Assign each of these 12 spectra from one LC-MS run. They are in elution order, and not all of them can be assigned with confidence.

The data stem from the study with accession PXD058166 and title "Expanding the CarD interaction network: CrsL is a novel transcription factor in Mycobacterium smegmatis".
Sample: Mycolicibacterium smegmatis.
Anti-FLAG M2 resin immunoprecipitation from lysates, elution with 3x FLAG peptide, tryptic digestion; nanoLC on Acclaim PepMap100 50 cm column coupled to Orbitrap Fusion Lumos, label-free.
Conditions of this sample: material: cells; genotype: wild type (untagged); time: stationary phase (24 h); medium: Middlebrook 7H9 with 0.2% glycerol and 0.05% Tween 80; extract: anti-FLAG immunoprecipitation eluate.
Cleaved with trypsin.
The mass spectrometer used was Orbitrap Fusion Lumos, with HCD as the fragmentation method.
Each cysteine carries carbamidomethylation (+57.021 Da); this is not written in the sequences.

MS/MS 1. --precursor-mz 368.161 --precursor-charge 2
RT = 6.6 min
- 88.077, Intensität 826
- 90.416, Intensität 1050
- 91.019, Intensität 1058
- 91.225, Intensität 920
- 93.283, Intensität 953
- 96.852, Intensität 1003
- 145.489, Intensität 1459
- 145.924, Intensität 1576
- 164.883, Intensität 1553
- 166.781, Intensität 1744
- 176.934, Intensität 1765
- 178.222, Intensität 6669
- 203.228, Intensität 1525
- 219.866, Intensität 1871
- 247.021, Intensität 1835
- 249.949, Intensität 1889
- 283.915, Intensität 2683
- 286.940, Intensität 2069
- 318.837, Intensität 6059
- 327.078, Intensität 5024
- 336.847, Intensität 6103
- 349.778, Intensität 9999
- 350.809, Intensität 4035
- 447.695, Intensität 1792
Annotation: -
What it could be: unidentified

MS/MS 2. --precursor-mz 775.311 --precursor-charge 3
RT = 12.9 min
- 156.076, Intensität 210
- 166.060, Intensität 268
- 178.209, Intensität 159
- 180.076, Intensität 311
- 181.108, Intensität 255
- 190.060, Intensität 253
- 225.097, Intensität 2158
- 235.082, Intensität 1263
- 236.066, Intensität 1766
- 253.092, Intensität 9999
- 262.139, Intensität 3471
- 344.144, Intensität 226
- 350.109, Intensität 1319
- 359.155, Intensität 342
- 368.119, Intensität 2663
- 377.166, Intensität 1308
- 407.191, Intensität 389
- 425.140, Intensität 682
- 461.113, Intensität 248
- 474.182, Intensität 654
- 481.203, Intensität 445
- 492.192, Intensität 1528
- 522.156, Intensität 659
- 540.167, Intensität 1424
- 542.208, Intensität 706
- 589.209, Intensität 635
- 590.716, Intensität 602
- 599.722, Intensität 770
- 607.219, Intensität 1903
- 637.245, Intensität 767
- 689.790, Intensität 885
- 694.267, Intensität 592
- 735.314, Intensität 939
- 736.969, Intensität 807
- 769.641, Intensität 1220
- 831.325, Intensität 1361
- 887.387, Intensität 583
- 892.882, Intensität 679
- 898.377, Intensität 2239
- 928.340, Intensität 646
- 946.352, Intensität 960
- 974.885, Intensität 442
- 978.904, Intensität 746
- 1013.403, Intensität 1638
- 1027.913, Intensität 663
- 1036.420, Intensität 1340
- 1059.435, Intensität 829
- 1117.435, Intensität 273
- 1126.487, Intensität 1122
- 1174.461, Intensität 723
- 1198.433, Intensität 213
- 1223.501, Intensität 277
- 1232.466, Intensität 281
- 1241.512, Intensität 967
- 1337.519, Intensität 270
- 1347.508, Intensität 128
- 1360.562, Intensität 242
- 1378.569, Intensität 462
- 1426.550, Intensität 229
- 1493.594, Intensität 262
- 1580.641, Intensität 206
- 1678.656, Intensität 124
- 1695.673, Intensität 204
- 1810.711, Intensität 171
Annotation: -
What it could be: unassigned

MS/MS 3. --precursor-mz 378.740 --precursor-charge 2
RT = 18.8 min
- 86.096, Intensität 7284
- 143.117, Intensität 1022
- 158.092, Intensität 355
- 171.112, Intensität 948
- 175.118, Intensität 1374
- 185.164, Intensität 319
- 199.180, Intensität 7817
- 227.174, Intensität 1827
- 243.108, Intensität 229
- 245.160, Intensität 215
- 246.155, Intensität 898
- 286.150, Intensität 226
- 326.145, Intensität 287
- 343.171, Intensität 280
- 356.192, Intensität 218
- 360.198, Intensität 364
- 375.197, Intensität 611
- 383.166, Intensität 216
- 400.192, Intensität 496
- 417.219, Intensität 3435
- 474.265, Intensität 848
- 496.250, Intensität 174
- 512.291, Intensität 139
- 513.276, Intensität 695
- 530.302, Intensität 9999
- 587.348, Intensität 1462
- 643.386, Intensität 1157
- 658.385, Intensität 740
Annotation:
175.118 → y_1
246.155 → y_2
360.198 → y_3
530.302 → y_5
643.386 → y_6
227.174 → b_2
158.092 → y_1-NH3
343.171 → y_3-NH3
513.276 → y_5-NH3
199.180 → a_2
143.117 → int AV-CO
171.112 → int AV
356.192 → int AVNA
86.096 → L/I immonium
What it could be:
* LIAVNAR (confidence 80%)

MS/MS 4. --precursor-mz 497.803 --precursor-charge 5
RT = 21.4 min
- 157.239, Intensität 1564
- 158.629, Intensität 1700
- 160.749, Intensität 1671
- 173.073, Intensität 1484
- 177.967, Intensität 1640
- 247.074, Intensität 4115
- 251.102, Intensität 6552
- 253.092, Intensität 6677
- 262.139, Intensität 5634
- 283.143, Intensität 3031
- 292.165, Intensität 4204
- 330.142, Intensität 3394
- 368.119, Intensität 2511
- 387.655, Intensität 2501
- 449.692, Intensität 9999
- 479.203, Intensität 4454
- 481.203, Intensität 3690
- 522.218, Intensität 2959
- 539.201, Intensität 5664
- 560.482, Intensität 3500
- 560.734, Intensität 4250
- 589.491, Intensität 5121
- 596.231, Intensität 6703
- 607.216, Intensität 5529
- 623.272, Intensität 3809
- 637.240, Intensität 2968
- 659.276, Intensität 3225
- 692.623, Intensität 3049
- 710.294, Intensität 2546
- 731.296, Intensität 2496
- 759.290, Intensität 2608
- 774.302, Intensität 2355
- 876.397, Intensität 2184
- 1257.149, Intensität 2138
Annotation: -
What it could be: no confident match

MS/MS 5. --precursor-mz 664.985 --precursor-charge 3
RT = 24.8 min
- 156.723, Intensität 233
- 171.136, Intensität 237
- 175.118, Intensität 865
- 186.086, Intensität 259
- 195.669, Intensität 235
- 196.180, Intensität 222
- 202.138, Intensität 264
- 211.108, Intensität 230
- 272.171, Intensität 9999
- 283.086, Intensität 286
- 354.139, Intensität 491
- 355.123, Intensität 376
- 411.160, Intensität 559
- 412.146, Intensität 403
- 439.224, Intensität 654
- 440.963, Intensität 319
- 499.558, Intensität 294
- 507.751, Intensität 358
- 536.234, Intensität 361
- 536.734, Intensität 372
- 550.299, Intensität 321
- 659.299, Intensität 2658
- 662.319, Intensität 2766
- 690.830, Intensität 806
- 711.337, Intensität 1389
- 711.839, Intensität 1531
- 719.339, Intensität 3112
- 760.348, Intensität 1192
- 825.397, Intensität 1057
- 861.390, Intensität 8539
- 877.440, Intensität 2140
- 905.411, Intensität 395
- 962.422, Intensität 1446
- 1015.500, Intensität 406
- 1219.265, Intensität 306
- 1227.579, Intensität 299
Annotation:
175.118 → y_1
272.171 → y_2
186.086 → b_2
962.422 → b_9
861.390 → b_15²⁺
507.751 → y_8-NH3²⁺
411.160 → b_5-H2O
412.146 → b_5-NH3
What it could be:
* ANDGAYVRDHFFGRDPR (confidence 75%)

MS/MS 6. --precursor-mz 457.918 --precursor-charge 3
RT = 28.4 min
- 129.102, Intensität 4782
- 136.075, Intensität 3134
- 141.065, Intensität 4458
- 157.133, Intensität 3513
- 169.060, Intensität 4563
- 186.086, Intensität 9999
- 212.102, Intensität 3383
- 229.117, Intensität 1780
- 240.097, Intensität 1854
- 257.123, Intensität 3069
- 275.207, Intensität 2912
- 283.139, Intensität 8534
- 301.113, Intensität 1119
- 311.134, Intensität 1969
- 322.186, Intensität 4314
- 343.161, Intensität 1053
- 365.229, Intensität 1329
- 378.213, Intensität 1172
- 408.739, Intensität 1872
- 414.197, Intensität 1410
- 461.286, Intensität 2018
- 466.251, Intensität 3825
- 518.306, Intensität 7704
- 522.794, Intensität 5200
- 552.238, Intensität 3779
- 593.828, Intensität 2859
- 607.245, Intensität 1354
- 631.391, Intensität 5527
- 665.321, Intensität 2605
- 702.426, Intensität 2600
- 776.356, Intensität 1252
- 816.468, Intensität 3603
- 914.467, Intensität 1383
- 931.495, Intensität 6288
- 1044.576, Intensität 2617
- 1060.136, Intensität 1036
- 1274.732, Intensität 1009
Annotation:
461.286 → y_4
816.468 → y_8
408.739 → y_8²⁺
593.828 → y_12²⁺
186.086 → b_2
257.123 → b_3
169.060 → b_2-NH3
240.097 → b_3-NH3
What it could be:
* NAADALVAANKSAR (confidence 45%)
* NAAADLVAANKSAR (confidence 15%)
Two adjacent residues could be the other way round.

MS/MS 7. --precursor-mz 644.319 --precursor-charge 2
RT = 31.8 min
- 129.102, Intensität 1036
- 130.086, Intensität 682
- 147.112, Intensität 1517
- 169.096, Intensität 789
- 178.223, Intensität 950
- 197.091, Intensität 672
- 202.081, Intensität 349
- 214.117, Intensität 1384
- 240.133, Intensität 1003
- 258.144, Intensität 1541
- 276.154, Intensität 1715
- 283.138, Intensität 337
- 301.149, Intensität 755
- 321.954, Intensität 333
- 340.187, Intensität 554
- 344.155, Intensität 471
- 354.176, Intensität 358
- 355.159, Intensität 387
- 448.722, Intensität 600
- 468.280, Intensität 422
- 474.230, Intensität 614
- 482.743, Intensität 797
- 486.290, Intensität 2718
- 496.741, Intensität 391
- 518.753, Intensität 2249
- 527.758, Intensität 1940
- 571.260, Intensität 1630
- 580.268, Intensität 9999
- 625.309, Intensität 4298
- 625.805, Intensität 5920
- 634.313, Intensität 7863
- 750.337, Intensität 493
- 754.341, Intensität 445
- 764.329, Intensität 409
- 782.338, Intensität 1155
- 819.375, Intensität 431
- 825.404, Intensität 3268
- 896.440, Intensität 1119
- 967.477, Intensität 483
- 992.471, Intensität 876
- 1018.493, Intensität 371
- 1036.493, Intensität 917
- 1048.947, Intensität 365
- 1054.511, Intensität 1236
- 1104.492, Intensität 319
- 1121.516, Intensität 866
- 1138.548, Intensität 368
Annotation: -
What it could be: no reliable match

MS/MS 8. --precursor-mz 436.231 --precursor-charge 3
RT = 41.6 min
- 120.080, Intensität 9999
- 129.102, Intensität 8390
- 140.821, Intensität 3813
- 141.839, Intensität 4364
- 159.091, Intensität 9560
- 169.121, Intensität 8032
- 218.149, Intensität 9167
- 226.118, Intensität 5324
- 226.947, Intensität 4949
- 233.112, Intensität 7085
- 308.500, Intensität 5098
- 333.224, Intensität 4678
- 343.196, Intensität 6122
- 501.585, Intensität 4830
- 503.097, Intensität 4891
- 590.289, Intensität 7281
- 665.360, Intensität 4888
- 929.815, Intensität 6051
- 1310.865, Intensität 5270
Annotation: -
What it could be: not identified

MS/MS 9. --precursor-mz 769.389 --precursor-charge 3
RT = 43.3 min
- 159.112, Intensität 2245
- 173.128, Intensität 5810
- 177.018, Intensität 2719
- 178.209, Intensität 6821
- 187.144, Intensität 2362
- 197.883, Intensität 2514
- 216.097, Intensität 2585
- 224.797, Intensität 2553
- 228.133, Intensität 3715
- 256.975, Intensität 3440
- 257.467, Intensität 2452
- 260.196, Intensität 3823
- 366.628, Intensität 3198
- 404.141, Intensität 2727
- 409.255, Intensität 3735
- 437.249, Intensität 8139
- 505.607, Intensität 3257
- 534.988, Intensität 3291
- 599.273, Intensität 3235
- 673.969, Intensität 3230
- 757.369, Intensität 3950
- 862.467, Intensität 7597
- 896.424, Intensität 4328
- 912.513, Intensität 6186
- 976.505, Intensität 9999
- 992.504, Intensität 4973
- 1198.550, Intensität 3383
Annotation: -
What it could be: no peptide assigned

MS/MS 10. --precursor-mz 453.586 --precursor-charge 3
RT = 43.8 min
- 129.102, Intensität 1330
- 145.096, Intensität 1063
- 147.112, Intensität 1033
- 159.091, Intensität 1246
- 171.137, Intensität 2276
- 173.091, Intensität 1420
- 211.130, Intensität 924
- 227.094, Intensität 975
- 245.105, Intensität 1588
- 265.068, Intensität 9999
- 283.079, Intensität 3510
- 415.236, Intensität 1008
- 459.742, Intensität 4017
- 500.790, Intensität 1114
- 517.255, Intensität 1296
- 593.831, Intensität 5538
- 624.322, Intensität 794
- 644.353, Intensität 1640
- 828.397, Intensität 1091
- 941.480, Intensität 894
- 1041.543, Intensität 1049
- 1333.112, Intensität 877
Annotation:
147.112 → y_1
500.790 → y_8²⁺
593.831 → y_9²⁺
644.353 → y_10²⁺
173.091 → b_2
129.102 → y_1-H2O
145.096 → a_2
159.091 → W immonium
What it could be:
* ATWDRLEQLVK (confidence 90%)

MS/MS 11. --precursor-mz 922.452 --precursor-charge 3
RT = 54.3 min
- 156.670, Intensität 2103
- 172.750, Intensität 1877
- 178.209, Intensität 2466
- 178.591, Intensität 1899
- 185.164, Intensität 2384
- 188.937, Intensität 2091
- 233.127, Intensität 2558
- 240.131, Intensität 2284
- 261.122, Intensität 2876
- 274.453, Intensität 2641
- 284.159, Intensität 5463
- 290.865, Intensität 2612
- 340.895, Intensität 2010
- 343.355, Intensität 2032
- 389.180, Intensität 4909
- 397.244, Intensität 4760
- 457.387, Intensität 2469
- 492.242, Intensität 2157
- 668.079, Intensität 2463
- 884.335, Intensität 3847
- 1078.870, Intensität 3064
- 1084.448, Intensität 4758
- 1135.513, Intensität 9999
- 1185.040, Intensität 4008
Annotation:
1135.513 → y_22²⁺
1185.040 → y_23²⁺
284.159 → b_3
397.244 → b_4
What it could be:
* SPVLVGIDGSPASEDATAFAFDEASRR (confidence 60%)

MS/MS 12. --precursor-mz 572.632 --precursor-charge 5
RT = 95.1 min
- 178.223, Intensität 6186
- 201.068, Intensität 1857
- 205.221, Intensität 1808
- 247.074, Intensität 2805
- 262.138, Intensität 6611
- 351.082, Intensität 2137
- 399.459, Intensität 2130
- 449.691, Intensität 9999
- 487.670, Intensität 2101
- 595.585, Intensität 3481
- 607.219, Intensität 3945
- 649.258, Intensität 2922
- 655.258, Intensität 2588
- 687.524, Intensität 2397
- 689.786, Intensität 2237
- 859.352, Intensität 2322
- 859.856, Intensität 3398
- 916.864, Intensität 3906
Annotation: -
What it could be: unidentified